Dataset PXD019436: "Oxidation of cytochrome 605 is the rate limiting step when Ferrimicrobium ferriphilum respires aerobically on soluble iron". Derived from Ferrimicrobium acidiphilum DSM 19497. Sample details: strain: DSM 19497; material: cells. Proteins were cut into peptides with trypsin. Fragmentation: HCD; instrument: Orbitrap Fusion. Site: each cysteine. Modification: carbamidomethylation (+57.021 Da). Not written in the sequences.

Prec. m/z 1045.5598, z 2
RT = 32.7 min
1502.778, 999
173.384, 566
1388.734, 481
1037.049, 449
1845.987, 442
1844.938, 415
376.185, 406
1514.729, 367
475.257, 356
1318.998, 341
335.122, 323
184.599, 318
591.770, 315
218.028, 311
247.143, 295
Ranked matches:
* FVEVLTLEDRGELGASQVK (90%)
Mods: none; Calculated mass: 2089.1055 Da; Error: -0.2 ppm; Intensity explained: 46%; Bonds covered: 5 of 18; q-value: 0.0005; Measured neutral mass: 2089.105 Da; Residues whose order the peaks leave open: F1-V2, T6-Q17, V18-K19
Ions assigned: 1502.78 y_14 | 1037.05 precursor-NH3²⁺ | 1844.94 b_17 | 376.19 b_3 | 475.26 b_4 | 247.14 b_2